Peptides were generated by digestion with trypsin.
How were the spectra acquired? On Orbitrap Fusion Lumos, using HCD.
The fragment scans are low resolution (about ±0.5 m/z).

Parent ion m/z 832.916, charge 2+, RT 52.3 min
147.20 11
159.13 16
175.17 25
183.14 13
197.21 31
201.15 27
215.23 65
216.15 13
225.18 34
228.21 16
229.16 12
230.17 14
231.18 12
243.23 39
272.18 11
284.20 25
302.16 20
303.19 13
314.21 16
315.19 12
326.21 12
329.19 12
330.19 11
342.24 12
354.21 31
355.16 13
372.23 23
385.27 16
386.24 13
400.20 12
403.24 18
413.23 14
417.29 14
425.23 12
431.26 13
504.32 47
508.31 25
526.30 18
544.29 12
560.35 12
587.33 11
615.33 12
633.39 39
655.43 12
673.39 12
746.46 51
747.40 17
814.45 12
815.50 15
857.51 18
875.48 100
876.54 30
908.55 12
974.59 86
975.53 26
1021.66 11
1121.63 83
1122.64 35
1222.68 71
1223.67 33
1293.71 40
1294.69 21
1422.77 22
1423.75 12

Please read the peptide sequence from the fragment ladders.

The precursor is at m/z 832.916, its charge is 2+, and its neutral mass is 1663.817 Da.

Beginning at water plus a proton (19.018), read the y ions from the C-terminus:
y1 175.17: +156.15 = R
y3 417.29: +242.12 = possibly E + L/I, or K/Q + N
y4 504.32: +87.03 = S
y5 633.39: +129.07 = E
y6 746.46: +113.07 = L/I
y7 875.48: +129.02 = E
y8 974.59: +99.11 = V
y9 1121.63: +147.04 = F
y10 1222.68: +101.05 = T
y11 1293.71: +71.03 = A
y12 1422.77: +129.06 = E
Remainder from the last y ion to MH+: 242.05 = possibly E + L/I, or K/Q + N

For the b series, read from the N-terminus and start from a proton (1.007):
b2 243.23: +242.22 = possibly E + L/I, or K/Q + N
b3 372.23: +129.00 = E
b5 544.29: +172.06 = possibly A + T, or D + G

Partial sequence: {242.22}EATFVELES{242.12}R. Read L as L or I.

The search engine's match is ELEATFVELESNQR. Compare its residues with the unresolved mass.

EL accounts for the 242.22 gap (calc. 242.127).
NQ accounts for the 242.12 gap (calc. 242.102).
Total: 1663.805 Da calculated, 1663.817 Da from the precursor.

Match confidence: almost certain
Peak identities: 175.17 y1 | 215.23 a2 | 225.18 b2-H2O | 243.23 b2 | 354.21 b3-H2O | 372.23 b3 | 400.20 y3-NH3 | 417.29 y3 | 425.23 b4-H2O | 504.32 y4 | 526.30 b5-H2O | 544.29 b5 | 615.33 y5-H2O | 633.39 y5 | 673.39 b6-H2O | 746.46 y6 | 747.40 y6 13C | 857.51 y7-H2O | 875.48 y7 | 876.54 y7 13C | 974.59 y8 | 975.53 y8 13C | 1121.63 y9 | 1122.64 y9 13C | 1222.68 y10 | 1223.67 y10 13C | 1293.71 y11 | 1294.69 y11 13C | 1422.77 y12 | 1423.75 y12 13C